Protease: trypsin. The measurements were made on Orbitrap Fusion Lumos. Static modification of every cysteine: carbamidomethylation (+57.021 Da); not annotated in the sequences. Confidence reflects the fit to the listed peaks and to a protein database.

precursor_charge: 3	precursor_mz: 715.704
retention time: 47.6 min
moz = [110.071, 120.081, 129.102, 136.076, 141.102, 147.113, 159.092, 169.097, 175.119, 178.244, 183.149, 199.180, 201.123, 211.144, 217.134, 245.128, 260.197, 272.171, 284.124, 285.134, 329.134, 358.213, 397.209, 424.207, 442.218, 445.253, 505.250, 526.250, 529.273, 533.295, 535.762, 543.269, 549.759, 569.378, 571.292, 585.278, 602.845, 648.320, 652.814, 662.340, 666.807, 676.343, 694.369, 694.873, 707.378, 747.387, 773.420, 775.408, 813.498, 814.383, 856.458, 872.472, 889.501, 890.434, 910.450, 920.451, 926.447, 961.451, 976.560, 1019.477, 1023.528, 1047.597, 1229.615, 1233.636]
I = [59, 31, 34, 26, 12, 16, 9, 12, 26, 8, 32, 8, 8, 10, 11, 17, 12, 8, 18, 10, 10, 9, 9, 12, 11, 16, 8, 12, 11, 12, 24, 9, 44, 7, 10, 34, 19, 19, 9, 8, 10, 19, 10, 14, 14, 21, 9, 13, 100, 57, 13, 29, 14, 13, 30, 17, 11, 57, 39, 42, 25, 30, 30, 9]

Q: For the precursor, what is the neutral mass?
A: Result 2144.090 Da; calc: (m/z − 1.00728) × 3.

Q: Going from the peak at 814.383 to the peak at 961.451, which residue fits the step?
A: The interval measures 147.068 and matches phenylalanine (F), residue mass 147.068.

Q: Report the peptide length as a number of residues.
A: 18 residues in total.

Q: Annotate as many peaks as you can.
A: 110.071 -> imm(H), 120.081 -> imm(F), 136.076 -> imm(Y), 159.092 -> imm(W), 175.119 -> y1, 183.149 -> internal-LP-CO, 211.144 -> internal-LP, 217.134 -> internal-PF-CO, 245.128 -> internal-PF, 272.171 -> y2, 285.134 -> internal-FH, 358.213 -> internal-PFI, 549.759 -> b9(2+), 569.378 -> y5, 585.278 -> b10(2+), 666.807 -> b11(2+), 813.498 -> y7, 814.383 -> b7, 961.451 -> b8, 976.560 -> y8, 1047.597 -> y9

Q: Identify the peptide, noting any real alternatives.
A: IRWDGADFHAYPFIALPR (high)

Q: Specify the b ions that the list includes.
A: b7, b8, b9, b10 and b11.

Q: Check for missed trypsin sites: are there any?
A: 1: after R2.